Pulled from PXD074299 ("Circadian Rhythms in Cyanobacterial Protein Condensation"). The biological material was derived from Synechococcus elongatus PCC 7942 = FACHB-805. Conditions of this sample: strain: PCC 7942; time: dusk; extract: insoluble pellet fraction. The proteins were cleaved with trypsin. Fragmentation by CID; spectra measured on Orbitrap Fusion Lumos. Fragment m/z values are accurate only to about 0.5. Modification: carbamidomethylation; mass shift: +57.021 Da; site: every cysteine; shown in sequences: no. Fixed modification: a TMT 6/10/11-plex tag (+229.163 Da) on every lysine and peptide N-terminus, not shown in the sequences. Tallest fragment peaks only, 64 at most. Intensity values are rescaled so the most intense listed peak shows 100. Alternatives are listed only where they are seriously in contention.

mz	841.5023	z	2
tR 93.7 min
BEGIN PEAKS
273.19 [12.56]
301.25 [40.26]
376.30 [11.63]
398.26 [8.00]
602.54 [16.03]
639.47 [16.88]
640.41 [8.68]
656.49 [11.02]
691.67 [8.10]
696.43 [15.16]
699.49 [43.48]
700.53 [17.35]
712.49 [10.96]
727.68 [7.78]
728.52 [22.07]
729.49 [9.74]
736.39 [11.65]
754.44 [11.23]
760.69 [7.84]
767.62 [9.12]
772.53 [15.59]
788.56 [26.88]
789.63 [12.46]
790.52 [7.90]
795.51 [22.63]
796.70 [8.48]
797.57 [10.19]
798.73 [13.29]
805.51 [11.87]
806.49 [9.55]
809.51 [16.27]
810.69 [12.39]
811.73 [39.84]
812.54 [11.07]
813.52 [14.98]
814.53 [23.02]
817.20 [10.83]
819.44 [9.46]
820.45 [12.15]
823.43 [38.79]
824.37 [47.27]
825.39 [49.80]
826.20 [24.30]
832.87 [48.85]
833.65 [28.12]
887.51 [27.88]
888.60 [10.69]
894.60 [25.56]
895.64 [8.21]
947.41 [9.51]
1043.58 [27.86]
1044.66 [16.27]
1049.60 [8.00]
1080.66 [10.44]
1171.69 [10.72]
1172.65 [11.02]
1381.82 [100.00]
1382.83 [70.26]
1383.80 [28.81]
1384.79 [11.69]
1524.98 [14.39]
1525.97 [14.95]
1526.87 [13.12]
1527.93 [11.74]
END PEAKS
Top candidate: APIQGVVWSIINR (0.99)
Mods: only the fixed ones
Backbone bonds with an ion: 8 of 12
Precursor neutral mass: 1680.990 Da
Peak identities:
BEGIN PEAKS
273.19 [12.56] a1
301.25 [40.26] b1
376.30 [11.63] ?
398.26 [8.00] b2
602.54 [16.03] y5
639.47 [16.88] b4
640.41 [8.68] b4 13C
656.49 [11.02] ?
691.67 [8.10] y12++
696.43 [15.16] b5
699.49 [43.48] ?
700.53 [17.35] ?
712.49 [10.96] ?
727.68 [7.78] ?
728.52 [22.07] ?
729.49 [9.74] ?
736.39 [11.65] ?
754.44 [11.23] ?
760.69 [7.84] ?
767.62 [9.12] ?
772.53 [15.59] ?
788.56 [26.88] y6
789.63 [12.46] y6 13C
790.52 [7.90] ?
795.51 [22.63] b6
796.70 [8.48] b6 13C
797.57 [10.19] ?
798.73 [13.29] ?
805.51 [11.87] ?
806.49 [9.55] ?
809.51 [16.27] ?
810.69 [12.39] ?
811.73 [39.84] ?
812.54 [11.07] ?
813.52 [14.98] ?
814.53 [23.02] ?
817.20 [10.83] ?
819.44 [9.46] ?
820.45 [12.15] ?
823.43 [38.79] ?
824.37 [47.27] ?
825.39 [49.80] ?
826.20 [24.30] ?
832.87 [48.85] precursor-H2O++
833.65 [28.12] ?
887.51 [27.88] y7
888.60 [10.69] y7 13C
894.60 [25.56] b7
895.64 [8.21] b7 13C
947.41 [9.51] ?
1043.58 [27.86] y9
1044.66 [16.27] y9 13C
1049.60 [8.00] ?
1080.66 [10.44] b8
1171.69 [10.72] y10
1172.65 [11.02] ?
1381.82 [100.00] y12
1382.83 [70.26] y12 13C
1383.80 [28.81] ?
1384.79 [11.69] ?
1524.98 [14.39] ?
1525.97 [14.95] ?
1526.87 [13.12] ?
1527.93 [11.74] ?
END PEAKS